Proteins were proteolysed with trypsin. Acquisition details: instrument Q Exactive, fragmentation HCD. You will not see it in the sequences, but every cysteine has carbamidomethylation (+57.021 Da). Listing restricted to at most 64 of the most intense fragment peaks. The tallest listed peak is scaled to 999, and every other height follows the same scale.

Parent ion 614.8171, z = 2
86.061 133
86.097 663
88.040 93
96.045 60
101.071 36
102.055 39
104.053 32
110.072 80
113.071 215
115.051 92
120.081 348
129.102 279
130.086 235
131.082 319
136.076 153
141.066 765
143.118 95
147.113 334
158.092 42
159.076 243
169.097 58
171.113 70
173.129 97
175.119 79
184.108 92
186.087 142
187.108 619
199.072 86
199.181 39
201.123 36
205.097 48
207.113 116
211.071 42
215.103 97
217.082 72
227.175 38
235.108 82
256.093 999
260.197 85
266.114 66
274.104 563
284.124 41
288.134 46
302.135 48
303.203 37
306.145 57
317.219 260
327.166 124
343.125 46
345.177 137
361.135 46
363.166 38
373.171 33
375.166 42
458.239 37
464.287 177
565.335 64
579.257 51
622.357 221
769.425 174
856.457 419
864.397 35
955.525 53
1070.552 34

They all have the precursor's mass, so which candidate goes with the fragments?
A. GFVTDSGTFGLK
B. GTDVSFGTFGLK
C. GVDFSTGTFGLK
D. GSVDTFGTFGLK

B fits best. Matched fragment ions of the b and y series: 7 for A, 13 for B, 6 for C and 7 for D.

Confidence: 99%
Annotation: {"imm L/I": 86.097, "imm D": 88.040, "imm F": 120.081, "y1-H2O": 129.102, "y1-NH3": 130.086, "a2": 131.082, "b2-H2O": 141.066, "internal-GL-CO": 143.118, "y1": 147.113, "b2": 159.076, "internal-VS-H2O": 169.097, "internal-GL": 171.113, "internal-VS": 187.108, "internal-TD-H2O": 199.072, "internal-FG": 205.097, "internal-SF-CO": 207.113, "internal-DV": 215.103, "internal-TD": 217.082, "internal-SF": 235.108, "b3-H2O": 256.093, "y2": 260.197, "b3": 274.104, "internal-DVS-H2O": 284.124, "internal-FGT-H2O": 288.134, "internal-DVS": 302.135, "internal-FGT": 306.145, "y3": 317.219, "a4": 345.177, "internal-GTFG": 363.166, "b4": 373.171, "y4": 464.287, "y5": 565.335, "y6": 622.357, "y7": 769.425, "y8": 856.457, "y9": 955.525, "y10": 1070.552}